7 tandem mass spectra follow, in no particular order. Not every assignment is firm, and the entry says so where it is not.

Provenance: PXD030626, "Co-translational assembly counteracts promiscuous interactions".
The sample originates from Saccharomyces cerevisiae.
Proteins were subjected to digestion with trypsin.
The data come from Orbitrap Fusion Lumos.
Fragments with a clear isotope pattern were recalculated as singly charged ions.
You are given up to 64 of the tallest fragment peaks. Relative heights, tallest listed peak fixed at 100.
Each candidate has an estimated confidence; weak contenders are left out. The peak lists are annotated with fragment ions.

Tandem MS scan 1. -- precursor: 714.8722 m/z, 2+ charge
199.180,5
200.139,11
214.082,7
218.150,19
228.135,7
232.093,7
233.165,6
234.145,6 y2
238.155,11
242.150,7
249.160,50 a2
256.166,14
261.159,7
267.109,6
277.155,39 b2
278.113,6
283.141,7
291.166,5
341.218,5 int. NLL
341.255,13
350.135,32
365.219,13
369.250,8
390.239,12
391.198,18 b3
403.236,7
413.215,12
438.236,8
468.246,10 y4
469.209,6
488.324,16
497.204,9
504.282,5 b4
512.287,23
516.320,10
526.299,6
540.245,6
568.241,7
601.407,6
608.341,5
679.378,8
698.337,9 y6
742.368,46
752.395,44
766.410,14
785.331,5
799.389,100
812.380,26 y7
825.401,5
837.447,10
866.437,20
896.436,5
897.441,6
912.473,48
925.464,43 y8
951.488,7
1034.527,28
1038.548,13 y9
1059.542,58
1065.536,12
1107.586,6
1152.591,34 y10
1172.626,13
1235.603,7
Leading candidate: LYNLLNTEFSSK [high]

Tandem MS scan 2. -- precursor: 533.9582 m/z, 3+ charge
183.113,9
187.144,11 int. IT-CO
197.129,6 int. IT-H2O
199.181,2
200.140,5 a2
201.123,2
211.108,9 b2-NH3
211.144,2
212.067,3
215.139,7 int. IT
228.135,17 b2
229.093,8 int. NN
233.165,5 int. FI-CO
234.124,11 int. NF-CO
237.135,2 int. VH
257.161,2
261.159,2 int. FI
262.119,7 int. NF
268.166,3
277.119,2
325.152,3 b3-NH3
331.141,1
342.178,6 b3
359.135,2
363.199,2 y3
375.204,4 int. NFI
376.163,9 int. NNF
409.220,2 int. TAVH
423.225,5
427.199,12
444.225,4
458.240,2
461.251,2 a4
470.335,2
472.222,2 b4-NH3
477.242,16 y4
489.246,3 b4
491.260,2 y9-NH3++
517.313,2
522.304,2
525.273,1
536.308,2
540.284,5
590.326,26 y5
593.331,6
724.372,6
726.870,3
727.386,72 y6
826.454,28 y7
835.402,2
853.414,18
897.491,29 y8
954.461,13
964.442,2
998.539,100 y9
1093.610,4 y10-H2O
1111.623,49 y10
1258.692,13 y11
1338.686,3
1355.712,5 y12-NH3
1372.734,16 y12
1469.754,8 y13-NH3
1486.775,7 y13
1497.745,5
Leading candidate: LNNFITAVHINTSR [high]

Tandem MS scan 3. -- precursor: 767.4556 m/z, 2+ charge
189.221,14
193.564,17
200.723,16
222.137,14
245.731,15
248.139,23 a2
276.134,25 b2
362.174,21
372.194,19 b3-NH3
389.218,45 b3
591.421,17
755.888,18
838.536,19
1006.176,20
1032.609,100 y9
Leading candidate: QFLLPLLSNLFTK [fairly high]

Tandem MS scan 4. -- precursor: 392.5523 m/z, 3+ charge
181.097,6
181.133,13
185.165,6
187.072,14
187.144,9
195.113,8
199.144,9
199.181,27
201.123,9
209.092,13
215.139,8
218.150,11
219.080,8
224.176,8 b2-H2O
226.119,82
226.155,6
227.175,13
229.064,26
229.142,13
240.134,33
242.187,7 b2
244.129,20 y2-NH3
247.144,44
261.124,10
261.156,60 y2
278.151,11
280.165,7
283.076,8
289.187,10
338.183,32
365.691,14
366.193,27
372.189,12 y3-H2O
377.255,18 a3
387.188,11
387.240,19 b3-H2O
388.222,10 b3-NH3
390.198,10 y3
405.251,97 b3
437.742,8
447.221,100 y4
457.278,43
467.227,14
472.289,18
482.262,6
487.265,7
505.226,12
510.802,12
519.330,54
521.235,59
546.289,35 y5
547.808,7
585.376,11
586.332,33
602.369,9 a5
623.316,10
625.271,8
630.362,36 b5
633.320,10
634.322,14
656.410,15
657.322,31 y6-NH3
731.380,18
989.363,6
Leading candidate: KIYPQVGENK [high]

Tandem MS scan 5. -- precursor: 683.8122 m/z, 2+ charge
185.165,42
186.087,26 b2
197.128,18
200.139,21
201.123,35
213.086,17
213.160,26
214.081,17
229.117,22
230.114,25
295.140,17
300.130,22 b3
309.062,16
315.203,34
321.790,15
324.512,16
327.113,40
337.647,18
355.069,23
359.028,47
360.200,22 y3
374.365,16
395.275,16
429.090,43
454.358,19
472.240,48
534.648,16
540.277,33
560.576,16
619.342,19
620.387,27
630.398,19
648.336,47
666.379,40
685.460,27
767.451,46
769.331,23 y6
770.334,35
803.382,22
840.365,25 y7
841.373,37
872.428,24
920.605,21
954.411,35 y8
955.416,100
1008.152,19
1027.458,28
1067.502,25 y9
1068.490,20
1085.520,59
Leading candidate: ANNLNAYMDANR [fairly high]

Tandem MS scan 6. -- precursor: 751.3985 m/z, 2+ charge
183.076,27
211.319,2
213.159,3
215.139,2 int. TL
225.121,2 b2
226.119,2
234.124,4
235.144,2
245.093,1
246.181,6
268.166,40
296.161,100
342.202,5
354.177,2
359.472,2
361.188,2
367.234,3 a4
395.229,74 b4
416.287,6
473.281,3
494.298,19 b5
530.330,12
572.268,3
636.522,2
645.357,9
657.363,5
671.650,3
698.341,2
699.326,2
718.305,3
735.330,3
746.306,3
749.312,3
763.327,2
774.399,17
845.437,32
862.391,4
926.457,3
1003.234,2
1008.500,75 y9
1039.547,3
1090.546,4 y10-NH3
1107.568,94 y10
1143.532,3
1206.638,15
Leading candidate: [-17.0265]-QLLGVDANTLM[+15.9949]SLK [low]

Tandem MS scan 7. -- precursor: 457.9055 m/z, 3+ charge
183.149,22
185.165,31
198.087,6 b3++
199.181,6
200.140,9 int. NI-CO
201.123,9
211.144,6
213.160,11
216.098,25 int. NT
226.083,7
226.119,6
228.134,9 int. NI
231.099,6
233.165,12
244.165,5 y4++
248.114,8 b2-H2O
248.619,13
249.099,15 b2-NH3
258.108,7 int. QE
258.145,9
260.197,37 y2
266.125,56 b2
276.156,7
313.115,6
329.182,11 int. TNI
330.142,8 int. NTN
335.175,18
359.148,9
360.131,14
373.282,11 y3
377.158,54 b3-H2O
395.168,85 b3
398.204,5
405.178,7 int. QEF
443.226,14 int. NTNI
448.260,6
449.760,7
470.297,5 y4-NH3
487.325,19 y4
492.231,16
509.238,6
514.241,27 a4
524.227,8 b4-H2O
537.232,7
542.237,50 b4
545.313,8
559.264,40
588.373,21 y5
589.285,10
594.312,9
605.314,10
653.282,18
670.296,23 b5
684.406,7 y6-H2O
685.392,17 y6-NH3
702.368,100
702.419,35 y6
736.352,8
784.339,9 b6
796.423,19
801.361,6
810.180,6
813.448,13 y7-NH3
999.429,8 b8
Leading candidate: HQEFQNTNIIK [high]